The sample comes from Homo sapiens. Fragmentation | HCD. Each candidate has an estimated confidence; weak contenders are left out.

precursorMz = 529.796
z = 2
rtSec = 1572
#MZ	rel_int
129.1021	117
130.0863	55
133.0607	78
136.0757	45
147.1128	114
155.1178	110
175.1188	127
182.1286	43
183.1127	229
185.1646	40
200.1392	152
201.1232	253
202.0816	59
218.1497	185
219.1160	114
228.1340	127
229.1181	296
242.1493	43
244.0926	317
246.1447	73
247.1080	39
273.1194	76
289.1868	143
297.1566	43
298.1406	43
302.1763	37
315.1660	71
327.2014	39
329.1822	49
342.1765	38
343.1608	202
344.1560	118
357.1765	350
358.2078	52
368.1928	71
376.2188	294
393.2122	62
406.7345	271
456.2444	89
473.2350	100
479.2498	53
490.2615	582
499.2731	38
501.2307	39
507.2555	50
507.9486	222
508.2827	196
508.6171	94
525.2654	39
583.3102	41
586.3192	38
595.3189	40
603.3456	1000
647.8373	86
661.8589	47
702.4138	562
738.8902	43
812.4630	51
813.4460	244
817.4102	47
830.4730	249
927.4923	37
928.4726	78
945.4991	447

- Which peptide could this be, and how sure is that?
  IDQVINSAAK
Confidence: 0.99

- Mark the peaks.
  [(129.1021, "y1-H2O"), (130.0863, "y1-NH3"), (147.1128, "y1"), (200.1392, "y2-H2O"), (201.1232, "a2"), (202.0816, "int NS"), (218.1497, "y2"), (228.1340, "int QV"), (229.1181, "b2"), (244.0926, "int DQ"), (273.1194, "int NSA"), (289.1868, "y3"), (297.1566, "int INS-H2O"), (302.1763, "y6++"), (315.1660, "int INS"), (327.2014, "int VIN"), (329.1822, "a3"), (343.1608, "int DQV"), (344.1560, "int NSAA"), (357.1765, "b3"), (358.2078, "y4-H2O"), (376.2188, "y4"), (406.7345, "y8-H2O++"), (456.2444, "b4"), (473.2350, "y5-NH3"), (490.2615, "y5"), (586.3192, "y6-NH3"), (603.3456, "y6"), (702.4138, "y7"), (812.4630, "y8-H2O"), (813.4460, "y8-NH3"), (830.4730, "y8"), (927.4923, "y9-H2O"), (928.4726, "y9-NH3"), (945.4991, "y9")]

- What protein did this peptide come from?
  Pyruvate dehydrogenase E1 component subunit beta, mitochondrial (PDHB, P11177), residues 120 to 129.